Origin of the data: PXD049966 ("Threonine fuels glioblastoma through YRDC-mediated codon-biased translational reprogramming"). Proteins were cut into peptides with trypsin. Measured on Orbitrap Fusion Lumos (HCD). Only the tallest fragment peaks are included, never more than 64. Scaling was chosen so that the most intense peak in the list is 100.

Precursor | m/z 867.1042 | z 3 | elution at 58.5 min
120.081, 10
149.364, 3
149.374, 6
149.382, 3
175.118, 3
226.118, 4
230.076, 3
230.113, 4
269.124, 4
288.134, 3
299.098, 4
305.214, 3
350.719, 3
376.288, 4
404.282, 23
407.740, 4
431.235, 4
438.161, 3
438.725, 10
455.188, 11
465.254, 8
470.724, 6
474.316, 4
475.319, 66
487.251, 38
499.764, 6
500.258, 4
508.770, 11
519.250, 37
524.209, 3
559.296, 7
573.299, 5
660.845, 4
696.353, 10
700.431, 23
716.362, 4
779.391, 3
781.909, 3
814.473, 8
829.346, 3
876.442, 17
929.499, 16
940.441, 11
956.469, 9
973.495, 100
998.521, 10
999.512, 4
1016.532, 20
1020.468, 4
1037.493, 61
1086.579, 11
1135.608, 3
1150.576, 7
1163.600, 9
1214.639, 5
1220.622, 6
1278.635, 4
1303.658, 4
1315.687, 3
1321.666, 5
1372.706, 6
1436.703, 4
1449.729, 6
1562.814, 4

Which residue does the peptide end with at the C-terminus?
Arginine, R.

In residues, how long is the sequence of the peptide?
The peptide has 20 residues.

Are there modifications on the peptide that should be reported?
Yes: a TMTpro tag on the N-terminus and oxidation on M15.

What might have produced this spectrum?
#1 (tmtpro)-VAPQNDSFGTQLPPM(ox)HQQQR | secure

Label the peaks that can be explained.
Imm-F (120.081), y1 (175.118), PQ internal (226.118), ND internal (230.076), TQ internal (230.113), tag ion (305.214), a1 (376.288), b1 (404.282), y3 (431.235), y7-CH4SO 2+ (438.725), PQND internal (455.188), y7 2+ (470.724), b2 (475.319), y8-CH4SO 2+ (487.251), y8 2+ (519.250), y4 (559.296), y5 (696.353), b4 (700.431), y6-CH4SO (779.391), b5 (814.473), y7-CH4SO (876.442), b6 (929.499), y7 (940.441), y8-CH4SO (973.495), b7-H2O (998.521), b7-NH3 (999.512), b7 (1016.532), y8-NH3 (1020.468), y8 (1037.493), y9-CH4SO (1086.579), a8 (1135.608), y9 (1150.576), b8 (1163.600), y10-CH4SO (1214.639), b9 (1220.622), y10 (1278.635), b10-H2O (1303.658), y11-CH4SO (1315.687), b10 (1321.666), y12-CH4SO (1372.706), y12 (1436.703), b11 (1449.729), b12 (1562.814)

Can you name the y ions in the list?
y1, y3, y4, y5, y7, y8, y9, y10 and y12.